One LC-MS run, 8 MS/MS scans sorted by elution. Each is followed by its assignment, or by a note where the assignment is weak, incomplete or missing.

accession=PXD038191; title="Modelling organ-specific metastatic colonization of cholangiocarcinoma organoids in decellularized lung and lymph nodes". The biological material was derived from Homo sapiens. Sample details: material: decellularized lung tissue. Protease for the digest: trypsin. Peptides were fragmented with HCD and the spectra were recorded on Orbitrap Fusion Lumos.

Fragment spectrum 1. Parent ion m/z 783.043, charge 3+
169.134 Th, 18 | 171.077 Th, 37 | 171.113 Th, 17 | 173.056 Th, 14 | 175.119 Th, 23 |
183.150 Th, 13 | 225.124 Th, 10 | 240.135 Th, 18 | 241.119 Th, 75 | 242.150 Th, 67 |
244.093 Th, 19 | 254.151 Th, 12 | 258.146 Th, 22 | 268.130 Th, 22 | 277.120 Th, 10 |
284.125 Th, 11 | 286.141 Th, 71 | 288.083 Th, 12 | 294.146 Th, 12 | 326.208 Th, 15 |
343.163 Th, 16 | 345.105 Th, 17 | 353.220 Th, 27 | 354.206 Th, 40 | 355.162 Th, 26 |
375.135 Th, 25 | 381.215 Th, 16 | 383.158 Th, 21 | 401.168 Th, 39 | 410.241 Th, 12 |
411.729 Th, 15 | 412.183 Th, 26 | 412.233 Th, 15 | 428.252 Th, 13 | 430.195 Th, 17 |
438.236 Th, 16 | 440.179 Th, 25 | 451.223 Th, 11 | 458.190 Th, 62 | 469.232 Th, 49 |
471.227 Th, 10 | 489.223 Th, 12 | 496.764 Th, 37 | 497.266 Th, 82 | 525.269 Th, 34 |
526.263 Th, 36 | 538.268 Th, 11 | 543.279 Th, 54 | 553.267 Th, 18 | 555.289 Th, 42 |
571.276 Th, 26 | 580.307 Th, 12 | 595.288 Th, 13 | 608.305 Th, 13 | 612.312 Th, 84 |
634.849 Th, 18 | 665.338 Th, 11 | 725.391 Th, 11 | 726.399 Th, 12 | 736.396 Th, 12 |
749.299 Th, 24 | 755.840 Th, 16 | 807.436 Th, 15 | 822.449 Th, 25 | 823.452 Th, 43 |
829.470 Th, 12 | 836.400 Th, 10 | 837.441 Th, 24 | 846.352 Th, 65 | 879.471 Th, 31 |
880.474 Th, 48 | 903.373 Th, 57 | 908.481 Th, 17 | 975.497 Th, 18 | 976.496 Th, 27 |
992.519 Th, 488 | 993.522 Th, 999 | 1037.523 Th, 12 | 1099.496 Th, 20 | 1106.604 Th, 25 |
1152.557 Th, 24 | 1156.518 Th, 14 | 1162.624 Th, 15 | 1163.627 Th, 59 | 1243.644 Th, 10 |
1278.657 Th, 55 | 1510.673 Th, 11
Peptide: DGLQGPVGLP(ox)GP(ox)AGPVGP(ox)P(ox)GEDGDK [long shot]
Ions assigned:
ion	m/z
b(3)+	286.141
y(8)+	846.352
y(9)+	903.373
a(3)+	258.146
b(3)-H2O+	268.130
y(11)+	1099.496
y(16)++	755.840
y(12)+	1156.518
b(2)+	173.056
y(16)+	1510.673
b(5)+	471.227

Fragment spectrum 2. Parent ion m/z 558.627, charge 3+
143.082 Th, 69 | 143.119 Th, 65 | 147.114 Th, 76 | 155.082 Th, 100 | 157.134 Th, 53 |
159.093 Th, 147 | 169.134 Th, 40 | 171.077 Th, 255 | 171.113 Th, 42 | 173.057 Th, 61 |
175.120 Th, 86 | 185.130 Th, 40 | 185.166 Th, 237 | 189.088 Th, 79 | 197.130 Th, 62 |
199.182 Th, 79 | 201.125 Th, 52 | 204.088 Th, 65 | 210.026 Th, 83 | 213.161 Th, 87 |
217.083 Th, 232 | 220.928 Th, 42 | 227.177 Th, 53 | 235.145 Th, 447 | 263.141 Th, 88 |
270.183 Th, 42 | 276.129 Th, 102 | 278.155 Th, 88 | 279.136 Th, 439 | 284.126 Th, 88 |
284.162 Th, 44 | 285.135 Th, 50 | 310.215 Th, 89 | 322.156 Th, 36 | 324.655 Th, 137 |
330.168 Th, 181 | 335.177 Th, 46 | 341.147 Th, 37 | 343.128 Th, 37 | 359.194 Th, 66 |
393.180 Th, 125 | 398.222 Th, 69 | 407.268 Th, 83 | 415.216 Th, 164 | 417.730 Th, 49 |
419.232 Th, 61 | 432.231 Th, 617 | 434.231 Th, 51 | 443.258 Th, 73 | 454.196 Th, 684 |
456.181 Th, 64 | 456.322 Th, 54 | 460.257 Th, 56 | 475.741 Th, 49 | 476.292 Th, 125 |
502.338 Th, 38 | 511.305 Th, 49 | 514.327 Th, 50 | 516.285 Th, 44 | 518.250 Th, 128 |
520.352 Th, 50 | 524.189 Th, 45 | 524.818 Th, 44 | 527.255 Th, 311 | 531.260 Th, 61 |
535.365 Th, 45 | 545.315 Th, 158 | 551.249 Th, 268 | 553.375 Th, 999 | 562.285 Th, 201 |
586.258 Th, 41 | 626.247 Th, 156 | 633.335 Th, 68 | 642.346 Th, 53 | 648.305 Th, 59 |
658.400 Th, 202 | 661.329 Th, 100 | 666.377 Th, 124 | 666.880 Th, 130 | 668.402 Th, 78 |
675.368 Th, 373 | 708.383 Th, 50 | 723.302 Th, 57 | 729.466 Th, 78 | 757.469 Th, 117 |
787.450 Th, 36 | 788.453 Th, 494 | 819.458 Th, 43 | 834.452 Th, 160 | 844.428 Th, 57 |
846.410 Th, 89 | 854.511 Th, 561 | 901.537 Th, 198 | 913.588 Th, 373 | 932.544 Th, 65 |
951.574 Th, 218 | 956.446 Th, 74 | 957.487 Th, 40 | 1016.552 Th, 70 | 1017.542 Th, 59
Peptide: GDP(ox)GP(ox)P(ox)GPPPVILPGMK [likely]
Ions assigned:
ion	m/z
P(ox)GP(ox)P(ox)G internal	454.196
y(4)+	432.231
P(ox)GP(ox)P(ox)GP internal	551.249
y(9)+	951.574
y(6)+	658.400
y(5)+	545.315
b(7)+	626.247
y(13)++ isotope	666.880
y(9)++	476.292
y(13)++	666.377
y(7)+	757.469
PVI internal	310.215
y(2)+	278.155
P(ox)GP(ox) internal	284.126
PPVI internal	407.268
y(1)+	147.114
b(5)+	456.181
b(2)+	173.057
b(8)+	723.302
PPVIL internal	520.352
y(3)+	335.177
y(10)++	524.818
b(4)+	343.128
GP(ox)P(ox)G internal	341.147

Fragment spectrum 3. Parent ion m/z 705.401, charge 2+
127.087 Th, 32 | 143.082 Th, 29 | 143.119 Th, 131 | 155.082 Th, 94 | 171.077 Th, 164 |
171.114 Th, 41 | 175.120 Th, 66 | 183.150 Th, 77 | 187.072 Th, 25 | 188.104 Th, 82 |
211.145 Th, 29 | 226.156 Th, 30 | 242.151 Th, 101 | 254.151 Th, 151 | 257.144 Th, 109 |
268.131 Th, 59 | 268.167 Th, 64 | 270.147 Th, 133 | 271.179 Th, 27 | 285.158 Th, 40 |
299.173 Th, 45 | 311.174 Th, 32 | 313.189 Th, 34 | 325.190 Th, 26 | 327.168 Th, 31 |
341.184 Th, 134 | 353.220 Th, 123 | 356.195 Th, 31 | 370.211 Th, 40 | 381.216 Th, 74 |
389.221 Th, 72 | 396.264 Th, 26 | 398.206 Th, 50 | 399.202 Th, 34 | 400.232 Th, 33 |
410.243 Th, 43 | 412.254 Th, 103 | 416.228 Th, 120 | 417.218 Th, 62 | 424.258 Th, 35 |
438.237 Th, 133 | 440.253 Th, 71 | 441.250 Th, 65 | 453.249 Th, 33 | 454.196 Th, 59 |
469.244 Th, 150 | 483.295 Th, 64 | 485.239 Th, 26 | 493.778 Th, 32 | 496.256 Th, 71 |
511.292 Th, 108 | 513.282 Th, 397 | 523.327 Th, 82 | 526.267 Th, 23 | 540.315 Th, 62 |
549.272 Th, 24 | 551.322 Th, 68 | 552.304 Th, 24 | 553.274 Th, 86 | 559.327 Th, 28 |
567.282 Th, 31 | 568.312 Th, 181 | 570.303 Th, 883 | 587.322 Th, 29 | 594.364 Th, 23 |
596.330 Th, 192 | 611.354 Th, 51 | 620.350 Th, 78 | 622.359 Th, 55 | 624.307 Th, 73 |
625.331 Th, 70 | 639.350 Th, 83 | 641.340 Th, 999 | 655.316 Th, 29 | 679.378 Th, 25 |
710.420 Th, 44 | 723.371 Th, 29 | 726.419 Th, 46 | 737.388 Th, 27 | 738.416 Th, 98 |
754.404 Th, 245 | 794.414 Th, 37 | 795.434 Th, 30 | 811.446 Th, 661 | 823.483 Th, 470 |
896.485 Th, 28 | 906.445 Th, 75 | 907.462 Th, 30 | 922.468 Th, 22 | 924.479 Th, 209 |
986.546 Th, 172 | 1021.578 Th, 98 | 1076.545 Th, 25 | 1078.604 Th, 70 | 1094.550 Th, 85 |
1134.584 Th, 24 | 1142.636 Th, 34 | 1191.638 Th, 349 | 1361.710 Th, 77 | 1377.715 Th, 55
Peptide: GLPGVYPGGVLPGAR [very likely]
Mods: none
Matched intensity: 13%
Backbone bonds with an ion: 7 of 14
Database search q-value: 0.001
Peptide ends: one end was not made by the enzyme
Order taken from the database: G1-L2, P7-L11, P12-A14
Ions assigned:
ion	m/z
y(9)+	823.483
y(10)+	986.546
a(2)+	143.119
y(13)++	620.350
y(1)+	175.120
b(3)+	268.167
b(2)+	171.114
b(5)+	424.258
y(12)+	1142.636
y(4)+	400.232
y(10)++	493.778
b(6)+	587.322
a(6)+	559.327
a(5)+	396.264
b(4)+	325.190

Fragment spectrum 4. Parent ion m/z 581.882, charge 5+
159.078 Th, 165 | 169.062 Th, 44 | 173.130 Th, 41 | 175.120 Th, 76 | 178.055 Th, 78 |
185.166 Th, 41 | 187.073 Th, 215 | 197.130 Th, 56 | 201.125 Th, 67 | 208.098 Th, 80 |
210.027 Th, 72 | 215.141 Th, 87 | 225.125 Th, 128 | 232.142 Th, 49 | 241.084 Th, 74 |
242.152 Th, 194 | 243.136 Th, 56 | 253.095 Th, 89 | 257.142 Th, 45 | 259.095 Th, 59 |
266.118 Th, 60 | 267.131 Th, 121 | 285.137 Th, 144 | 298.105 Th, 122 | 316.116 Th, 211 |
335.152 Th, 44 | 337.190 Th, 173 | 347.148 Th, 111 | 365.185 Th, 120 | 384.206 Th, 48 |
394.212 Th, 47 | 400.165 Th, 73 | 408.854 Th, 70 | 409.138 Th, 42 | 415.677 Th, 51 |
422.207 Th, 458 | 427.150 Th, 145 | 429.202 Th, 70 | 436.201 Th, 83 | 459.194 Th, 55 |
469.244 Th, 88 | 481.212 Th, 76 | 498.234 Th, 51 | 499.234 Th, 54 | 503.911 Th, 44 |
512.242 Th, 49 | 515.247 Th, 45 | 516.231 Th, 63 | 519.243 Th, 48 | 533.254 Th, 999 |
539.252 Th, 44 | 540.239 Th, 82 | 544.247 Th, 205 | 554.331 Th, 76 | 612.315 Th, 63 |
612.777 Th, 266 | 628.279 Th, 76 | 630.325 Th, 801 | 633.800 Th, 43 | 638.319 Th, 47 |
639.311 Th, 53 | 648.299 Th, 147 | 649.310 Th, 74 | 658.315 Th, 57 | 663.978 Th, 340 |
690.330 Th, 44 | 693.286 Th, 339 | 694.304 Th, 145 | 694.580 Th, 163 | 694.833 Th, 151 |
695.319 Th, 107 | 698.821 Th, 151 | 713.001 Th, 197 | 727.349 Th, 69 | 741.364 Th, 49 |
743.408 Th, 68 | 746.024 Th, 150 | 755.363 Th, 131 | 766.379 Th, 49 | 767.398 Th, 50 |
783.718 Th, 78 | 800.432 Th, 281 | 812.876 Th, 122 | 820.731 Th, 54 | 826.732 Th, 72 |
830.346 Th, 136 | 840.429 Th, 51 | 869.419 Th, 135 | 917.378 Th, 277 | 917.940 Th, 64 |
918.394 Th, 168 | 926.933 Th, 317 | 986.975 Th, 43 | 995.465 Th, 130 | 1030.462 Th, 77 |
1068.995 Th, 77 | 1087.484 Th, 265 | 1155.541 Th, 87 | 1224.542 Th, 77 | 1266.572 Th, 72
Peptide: IQGEEIVFHDLN(deam)LTAHGISHC(cam)PTC(cam)R [near certain]
Mods: deamidation on N12, carbamidomethylation on C21 and carbamidomethylation on C24
Matched intensity: 62%
Backbone bonds with an ion: 22 of 24
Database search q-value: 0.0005
Order taken from the database: I1-Q2, G3-E4
Ions assigned:
ion	m/z
y(4)+	533.254
y(17)+++	663.978
y(5)+	693.286
y(16)++	926.933
y(7)+	917.378
y(10)++	612.777
y(9)+	1087.484
GE internal	187.073
GEE internal	316.116
y(9)++	544.247
y(18)+++	713.001
b(2)+	242.152
GE-CO internal	159.078
y(12)++	698.821
y(19)+++	746.024
y(11)++	648.299
FH internal	285.137
y(6)+	830.346
y(15)++	869.419
y(13)++	755.363
y(17)++	995.465
b(2)-NH3+	225.125
y(14)++	812.876
GEE-H2O internal	298.105
y(4)++	267.131
y(5)++	347.148
HD internal	253.095
LT internal	215.141
y(3)+	436.201
b(5)-NH3+	540.239
y(20)+++	783.718
y(10)+	1224.542
y(8)+	1030.462
y(18)++	1068.995
y(1)+	175.120
EE-H2O internal	241.084
FHD internal	400.165
y(21)+++	826.732
GEEI internal	429.202
y(10)+++	408.854
IS internal	201.125
y(4)-NH3+	516.231
EE internal	259.095
LT-H2O internal	197.130
EI internal	243.136
y(7)++	459.194
VFHD internal	499.234
y(6)++	415.677
VFH internal	384.206
FH-CO internal	257.142
y(4)-H2O+	515.247
y(13)+++	503.911
b(5)-H2O+	539.252
GE-H2O internal	169.062
y(2)+	335.152
b(12)-NH3++	690.330
IS-CO internal	173.130

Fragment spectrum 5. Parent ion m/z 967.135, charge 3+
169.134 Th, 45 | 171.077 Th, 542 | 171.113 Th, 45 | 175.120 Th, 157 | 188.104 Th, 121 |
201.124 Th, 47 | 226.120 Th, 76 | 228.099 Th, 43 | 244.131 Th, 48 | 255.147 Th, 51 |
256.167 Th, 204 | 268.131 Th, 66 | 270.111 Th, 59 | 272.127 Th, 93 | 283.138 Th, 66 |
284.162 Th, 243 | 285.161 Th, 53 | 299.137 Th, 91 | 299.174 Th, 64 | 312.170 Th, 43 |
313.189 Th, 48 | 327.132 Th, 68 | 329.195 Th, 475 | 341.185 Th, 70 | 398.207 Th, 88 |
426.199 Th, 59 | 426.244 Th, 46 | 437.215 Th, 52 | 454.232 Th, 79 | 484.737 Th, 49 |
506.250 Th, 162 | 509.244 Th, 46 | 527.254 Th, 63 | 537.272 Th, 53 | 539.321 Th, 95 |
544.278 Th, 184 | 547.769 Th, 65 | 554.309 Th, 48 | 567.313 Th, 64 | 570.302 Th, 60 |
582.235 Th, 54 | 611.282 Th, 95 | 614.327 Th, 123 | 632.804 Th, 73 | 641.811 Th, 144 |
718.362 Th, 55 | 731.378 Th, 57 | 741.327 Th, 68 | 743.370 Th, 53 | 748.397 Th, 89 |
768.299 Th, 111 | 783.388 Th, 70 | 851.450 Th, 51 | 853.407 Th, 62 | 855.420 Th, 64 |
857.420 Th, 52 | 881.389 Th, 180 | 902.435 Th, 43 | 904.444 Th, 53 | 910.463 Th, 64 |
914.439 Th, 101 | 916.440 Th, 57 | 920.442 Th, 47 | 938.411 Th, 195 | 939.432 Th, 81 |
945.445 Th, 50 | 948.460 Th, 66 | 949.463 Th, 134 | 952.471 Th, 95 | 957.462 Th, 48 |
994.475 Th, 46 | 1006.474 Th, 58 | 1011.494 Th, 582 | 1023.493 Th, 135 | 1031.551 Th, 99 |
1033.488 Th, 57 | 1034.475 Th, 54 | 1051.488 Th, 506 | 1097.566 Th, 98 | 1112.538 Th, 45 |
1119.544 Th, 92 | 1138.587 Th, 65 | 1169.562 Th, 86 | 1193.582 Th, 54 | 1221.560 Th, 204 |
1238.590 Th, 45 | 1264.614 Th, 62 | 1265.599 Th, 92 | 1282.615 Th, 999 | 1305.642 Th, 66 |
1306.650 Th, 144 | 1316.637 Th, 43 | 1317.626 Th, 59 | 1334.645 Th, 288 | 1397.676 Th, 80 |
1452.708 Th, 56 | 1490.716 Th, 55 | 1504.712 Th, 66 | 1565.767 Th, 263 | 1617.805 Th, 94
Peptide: GNSGEHGEIGLP(ox)GLP(ox)GLP(ox)GTPGNEGLDGPR [likely]
Ions assigned:
ion	m/z
y(13)+	1282.615
y(10)+	1011.494
P(ox)G internal	171.077
b(11)+	1051.488
y(3)+	329.195
b(14)+	1334.645
y(16)+	1565.767
GLP(ox) internal	284.162
b(13)+	1221.560
b(10)+	938.411
b(9)+	881.389
y(10)++	506.250
y(1)+	175.120
y(13)++	641.811
a(14)+	1306.650
a(11)+	1023.493
y(6)+	614.327
b(8)+	768.299
y(9)+	914.439
b(13)++	611.282
b(17)+	1617.805
P(ox)GT internal	272.127
y(13)-NH3+	1265.599
y(12)+	1169.562
P(ox)GLP(ox)G internal	454.232
y(13)-H2O++	632.804
GLP(ox)G internal	341.185
y(16)++	783.388
b(16)+	1504.712
y(11)-H2O++	547.769
y(13)-H2O+	1264.614
b(14)-NH3+	1317.626
DGP internal	270.111
P(ox)GTPG internal	426.199
b(11)-H2O+	1033.488
y(15)+	1452.708
b(6)+	582.235
y(7)+	743.370
y(8)+	857.420
HGEI internal	437.215
y(2)-NH3+	255.147
y(10)-NH3+	994.475
IG internal	171.113
y(11)+	1112.538
y(3)-NH3+	312.170
b(14)-H2O+	1316.637

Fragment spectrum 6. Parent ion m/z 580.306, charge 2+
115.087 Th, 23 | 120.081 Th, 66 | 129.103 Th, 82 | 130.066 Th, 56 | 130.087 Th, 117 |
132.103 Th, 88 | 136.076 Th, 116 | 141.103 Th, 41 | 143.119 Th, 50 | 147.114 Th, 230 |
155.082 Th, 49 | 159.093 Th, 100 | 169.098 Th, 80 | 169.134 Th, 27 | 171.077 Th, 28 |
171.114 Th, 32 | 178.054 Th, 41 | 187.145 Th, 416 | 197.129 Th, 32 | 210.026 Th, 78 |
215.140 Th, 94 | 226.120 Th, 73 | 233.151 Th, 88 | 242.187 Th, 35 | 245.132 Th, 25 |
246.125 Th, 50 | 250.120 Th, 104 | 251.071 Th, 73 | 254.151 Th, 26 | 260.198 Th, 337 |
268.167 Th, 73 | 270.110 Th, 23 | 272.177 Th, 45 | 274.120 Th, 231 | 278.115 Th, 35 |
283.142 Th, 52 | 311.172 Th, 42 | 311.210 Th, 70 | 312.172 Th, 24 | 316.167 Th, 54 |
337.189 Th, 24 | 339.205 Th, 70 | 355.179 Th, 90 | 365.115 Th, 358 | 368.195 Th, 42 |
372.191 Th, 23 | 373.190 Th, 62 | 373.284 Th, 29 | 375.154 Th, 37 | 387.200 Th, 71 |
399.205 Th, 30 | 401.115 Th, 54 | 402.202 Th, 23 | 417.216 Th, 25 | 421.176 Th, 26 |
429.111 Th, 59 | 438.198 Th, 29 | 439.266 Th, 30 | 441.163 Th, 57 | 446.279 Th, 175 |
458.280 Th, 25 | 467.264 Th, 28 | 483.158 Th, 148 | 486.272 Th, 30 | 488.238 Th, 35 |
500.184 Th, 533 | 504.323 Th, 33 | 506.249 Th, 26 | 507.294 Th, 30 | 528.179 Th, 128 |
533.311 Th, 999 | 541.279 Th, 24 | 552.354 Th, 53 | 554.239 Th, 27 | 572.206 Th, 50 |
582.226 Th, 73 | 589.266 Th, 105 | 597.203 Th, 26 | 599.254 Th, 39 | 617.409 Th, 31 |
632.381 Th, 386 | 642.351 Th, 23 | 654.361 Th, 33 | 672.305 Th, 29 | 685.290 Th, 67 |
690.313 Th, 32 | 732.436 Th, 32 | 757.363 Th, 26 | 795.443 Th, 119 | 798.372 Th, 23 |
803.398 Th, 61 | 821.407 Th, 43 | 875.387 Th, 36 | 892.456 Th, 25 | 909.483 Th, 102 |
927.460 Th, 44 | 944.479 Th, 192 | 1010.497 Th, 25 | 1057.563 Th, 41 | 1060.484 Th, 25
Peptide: IGPAPAFTGDTI [very likely]
Mods: none
Matched intensity: 11%
Backbone bonds with an ion: 7 of 11
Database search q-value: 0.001
Peptide ends: one end was not made by the enzyme
Order taken from the database: I1-G2, P5-A6, T8-D10
Ions assigned:
ion	m/z
y(2)-H2O+	215.140
y(1)+	132.103
y(2)+	233.151
b(3)+	268.167
b(4)+	339.205
a(4)+	311.210
immonium F	120.081
y(8)-H2O+	803.398
a(2)+	143.119
b(10)+	927.460
y(8)+	821.407
y(5)-H2O+	488.238
b(7)+	654.361
b(2)+	171.114
b(6)+	507.294
y(5)+	506.249
b(11)-H2O+	1010.497

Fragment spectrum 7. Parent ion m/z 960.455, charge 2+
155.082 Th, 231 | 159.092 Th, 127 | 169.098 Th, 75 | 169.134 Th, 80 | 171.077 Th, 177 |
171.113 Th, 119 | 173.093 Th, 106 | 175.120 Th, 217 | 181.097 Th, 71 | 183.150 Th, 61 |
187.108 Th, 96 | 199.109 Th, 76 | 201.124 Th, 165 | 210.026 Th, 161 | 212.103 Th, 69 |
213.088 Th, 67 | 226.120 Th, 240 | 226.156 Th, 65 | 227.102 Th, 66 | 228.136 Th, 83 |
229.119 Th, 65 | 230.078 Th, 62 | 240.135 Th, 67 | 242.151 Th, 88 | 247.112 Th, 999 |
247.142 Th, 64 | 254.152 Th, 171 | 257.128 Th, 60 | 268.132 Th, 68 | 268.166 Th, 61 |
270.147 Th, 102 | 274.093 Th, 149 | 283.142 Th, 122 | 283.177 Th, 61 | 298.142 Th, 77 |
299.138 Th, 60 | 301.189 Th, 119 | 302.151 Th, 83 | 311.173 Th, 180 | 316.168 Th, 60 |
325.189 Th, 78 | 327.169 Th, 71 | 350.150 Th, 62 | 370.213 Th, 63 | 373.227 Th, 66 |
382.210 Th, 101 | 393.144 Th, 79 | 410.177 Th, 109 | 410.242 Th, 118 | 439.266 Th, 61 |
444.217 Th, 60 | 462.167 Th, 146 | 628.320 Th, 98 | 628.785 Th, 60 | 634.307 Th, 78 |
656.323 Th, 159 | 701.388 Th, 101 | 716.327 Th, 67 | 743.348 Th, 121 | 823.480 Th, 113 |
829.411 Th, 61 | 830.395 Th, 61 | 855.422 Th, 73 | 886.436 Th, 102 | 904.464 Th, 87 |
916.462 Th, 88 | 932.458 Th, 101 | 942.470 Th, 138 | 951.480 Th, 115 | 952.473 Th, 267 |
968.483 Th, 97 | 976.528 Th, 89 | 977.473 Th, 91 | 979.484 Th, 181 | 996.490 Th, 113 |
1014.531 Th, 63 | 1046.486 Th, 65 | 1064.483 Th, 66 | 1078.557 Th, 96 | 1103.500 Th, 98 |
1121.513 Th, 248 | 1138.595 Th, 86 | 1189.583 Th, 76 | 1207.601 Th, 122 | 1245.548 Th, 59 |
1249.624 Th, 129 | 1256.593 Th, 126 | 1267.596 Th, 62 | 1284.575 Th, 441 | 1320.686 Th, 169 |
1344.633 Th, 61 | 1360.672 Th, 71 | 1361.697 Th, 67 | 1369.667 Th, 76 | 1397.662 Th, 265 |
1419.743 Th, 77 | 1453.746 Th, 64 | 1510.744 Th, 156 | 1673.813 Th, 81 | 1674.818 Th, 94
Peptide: AGQYVHSSFSGYLLYPM [near certain]
Mods: none
Matched intensity: 28%
Backbone bonds with an ion: 11 of 16
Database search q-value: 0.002
Peptide ends: one end was not made by the enzyme
Order taken from the database: A1-Q3, Y4-H6, P16-M17
Ions assigned:
ion	m/z
y(2)+	247.112
b(12)+	1284.575
b(13)+	1397.662
b(11)+	1121.513
b(6)+	656.323
b(14)+	1510.744
b(7)+	743.348
y(3)+	410.177
b(11)-H2O+	1103.500
b(15)+ isotope	1674.818
b(9)+	977.473
b(15)+	1673.813
a(13)+	1369.667
b(10)+	1064.483
b(10)-H2O+	1046.486
b(8)+	830.395
b(3)+	257.128

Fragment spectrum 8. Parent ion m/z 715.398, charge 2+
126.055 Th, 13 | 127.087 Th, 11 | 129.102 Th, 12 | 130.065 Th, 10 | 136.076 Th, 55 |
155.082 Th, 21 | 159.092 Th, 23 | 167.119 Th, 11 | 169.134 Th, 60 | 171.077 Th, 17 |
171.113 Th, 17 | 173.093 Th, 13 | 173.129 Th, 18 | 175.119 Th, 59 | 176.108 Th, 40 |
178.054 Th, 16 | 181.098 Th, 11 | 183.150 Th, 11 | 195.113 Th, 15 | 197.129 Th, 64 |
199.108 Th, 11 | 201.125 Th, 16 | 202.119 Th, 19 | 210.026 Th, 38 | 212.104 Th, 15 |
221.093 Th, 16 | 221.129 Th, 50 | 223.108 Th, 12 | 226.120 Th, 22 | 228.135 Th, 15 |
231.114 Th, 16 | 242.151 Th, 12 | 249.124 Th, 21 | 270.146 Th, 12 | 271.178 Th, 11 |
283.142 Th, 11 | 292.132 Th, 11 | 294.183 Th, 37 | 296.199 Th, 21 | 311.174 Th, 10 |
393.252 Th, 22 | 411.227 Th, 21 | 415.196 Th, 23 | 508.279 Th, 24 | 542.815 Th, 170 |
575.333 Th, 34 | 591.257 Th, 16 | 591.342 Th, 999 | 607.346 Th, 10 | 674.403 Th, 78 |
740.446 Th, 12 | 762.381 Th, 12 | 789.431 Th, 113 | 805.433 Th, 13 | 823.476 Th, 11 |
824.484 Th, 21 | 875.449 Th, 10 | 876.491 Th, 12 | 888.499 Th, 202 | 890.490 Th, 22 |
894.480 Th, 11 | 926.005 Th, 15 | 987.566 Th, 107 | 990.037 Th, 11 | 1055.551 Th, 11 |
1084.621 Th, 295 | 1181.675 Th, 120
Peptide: FTPPVVN(deam)VTWLR [near certain]
Mods: deamidation on N7
Matched intensity: 81%
Backbone bonds with an ion: 8 of 11
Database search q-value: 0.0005
Order taken from the database: F1-T2, T9-L11
Ions assigned:
ion	m/z
y(10)++	591.342
y(9)+	1084.621
y(7)+	888.499
y(9)++	542.815
y(10)+	1181.675
y(6)+	789.431
y(8)+	987.566
y(5)+	674.403
PV internal	197.129
PV-CO internal	169.134
y(1)+	175.119
a(2)+	221.129
PPV internal	294.183
y(4)+	575.333
PPVVN(deam) internal	508.279
immonium W	159.092
PPVV internal	393.252
PVV internal	296.199
b(2)+	249.124
PVVN(deam) internal	411.227
VT-CO internal	173.129
TP-CO internal	171.113
VT internal	201.125
b(2)-H2O+	231.114
PP internal	195.113
TP-H2O internal	181.098
PP-CO internal	167.119
y(2)-NH3+	271.178
TP internal	199.108
PPVVN(deam)V internal	607.346